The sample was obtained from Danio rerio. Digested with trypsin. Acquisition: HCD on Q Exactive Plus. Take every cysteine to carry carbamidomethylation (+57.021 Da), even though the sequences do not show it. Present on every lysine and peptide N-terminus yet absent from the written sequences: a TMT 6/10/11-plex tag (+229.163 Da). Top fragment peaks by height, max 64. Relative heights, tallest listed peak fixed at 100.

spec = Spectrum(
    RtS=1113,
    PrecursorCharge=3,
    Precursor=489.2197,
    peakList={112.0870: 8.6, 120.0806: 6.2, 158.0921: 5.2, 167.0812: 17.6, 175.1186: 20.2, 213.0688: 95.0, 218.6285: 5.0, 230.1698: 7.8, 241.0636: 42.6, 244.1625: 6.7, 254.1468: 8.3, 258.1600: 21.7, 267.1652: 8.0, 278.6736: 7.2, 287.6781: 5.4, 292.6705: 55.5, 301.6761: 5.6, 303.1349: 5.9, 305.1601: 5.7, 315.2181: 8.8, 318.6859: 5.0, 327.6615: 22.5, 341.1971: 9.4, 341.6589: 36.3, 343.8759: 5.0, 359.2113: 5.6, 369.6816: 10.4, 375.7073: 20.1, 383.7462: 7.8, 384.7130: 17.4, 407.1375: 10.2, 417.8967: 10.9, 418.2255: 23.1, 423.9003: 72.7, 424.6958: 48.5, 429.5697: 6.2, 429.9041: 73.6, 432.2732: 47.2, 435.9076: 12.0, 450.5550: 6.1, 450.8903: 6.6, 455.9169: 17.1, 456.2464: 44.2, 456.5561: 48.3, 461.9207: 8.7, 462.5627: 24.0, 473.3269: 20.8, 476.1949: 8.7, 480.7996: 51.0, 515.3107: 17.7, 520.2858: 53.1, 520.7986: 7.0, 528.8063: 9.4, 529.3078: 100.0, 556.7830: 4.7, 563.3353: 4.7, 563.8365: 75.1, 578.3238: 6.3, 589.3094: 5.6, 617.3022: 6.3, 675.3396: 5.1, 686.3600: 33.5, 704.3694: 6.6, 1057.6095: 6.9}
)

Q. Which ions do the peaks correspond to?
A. 175.1186 y1+ | 520.2858 y4+ | 359.2113 b1+ | 515.3107 b2+ | 258.1600 b2++ | 341.6589 b3++ | 158.0921 y1-NH3+ | 305.1601 y2-NH3+ | 589.3094 y5-H3PO4+ | 686.3600 y6-H3PO4+ | 292.6705 b3-H3PO4++ | 341.1971 b4-H3PO4++ | 424.6958 b5-H3PO4++ | 456.5561 prec-H3PO4+++ | 112.0870 immonium R-NH3 | 120.0806 immonium F | 230.1698 cleaved tag

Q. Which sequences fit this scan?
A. ERS[+79.9663]PS[+79.9663]PTFR, 0.99

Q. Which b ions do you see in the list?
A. b1, b2 and b3.

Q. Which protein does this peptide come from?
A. choline-phosphate cytidylyltransferase (pcyt1aa, A0A8M9Q8R8), residues 324 to 332.

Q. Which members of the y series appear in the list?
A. y1 and y4.

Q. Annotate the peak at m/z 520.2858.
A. m/z 520.2858 is labelled y4+, which refers to the last 4 residues (PTFR), charge 1+.